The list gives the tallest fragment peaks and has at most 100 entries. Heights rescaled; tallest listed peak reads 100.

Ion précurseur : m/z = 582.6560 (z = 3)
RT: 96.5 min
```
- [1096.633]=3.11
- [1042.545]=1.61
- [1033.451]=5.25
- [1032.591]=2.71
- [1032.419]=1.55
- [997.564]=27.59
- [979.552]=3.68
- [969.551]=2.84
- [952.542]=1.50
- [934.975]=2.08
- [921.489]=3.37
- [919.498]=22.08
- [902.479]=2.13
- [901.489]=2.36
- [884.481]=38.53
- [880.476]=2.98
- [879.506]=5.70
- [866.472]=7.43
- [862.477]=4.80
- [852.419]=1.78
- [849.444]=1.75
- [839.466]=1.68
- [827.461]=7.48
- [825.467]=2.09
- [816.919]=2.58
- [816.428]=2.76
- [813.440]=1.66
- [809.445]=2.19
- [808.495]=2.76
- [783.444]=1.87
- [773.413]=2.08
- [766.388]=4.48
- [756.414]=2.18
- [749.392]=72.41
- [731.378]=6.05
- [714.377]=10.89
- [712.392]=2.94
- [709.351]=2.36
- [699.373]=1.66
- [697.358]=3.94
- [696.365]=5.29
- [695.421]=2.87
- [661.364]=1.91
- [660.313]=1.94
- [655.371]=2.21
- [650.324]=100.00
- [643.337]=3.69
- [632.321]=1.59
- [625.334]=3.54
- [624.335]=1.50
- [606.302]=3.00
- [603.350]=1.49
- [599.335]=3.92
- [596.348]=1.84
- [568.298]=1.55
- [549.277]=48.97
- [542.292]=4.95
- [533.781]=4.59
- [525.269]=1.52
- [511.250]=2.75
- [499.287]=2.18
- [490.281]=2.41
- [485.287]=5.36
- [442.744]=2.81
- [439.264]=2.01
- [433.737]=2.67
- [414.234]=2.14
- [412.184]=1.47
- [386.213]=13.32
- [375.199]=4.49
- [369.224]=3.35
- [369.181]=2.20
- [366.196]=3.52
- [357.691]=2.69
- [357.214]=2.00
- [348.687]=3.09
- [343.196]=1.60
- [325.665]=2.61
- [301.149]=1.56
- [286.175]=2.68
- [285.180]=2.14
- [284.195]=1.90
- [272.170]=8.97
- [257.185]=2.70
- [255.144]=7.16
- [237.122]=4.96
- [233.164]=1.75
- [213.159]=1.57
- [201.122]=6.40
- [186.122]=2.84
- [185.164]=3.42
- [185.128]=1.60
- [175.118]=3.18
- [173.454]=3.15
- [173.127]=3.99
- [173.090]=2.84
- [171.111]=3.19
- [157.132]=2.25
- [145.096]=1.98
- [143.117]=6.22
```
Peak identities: y5 at 650.324, y6 at 749.392, y4 at 549.277, b9 at 884.481, b10 at 997.564, y8 at 919.498, y3 at 386.213, b7 at 714.377, y2 at 272.170, b8 at 827.461, b9-H2O at 866.472, y2-NH3 at 255.144, int VT at 201.122, int LG-CO at 143.117, y6-H2O at 731.378, b7-H2O at 696.365, b5 at 542.292, y7 at 862.477, y6++ at 375.199, int VT-CO at 173.127, b7-NH3 at 697.358, b6 at 643.337, b10-H2O at 979.552, b6-H2O at 625.334, y6-H2O++ at 366.196, int IV-CO at 185.164, int LG at 171.111, y1 at 175.118, b11 at 1096.633, b7-H2O++ at 348.687, int TA at 173.090, b2 at 186.122, b9++ at 442.744, y9 at 1032.591, b7++ at 357.691, int TAL at 286.175, b9-H2O++ at 433.737, y5++ at 325.665, b10-H2O++ at 490.281, y8-H2O at 901.489, int AL-CO at 157.132, b8-H2O at 809.445, b10++ at 499.287, b4 at 414.234, y8-NH3 at 902.479, int KDL at 357.214, int TA-CO at 145.096, int LGI at 284.195, int AL at 185.128, int LQT at 343.196, y5-H2O at 632.321, int IV at 213.159, b3 at 301.149, b5-NH3 at 525.269
Top hit: GKDLQTALGIVTYNPR (confidence 99%)
Modified residues: none; Elemental formula: C77H128N22O24; Precursor error: -0.6 ppm; Intensity explained: 80%; Backbone bonds with an ion: 14 of 15; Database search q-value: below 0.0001; Protein: Large ribosomal subunit protein uL22 (rplV, A0A3E2V8W1); Position in protein: 44-59; Order not fixed by the main ion series: G1-K2

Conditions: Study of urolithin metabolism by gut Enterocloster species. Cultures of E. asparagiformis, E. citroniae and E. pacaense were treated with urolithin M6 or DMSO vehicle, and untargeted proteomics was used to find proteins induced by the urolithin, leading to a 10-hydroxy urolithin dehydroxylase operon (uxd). Conditions of this sample: material: cell lysate; treatment: vehicle (DMSO); time: 4 h. The peptides result from digestion with trypsin. For these measurements the instrument was Orbitrap Fusion.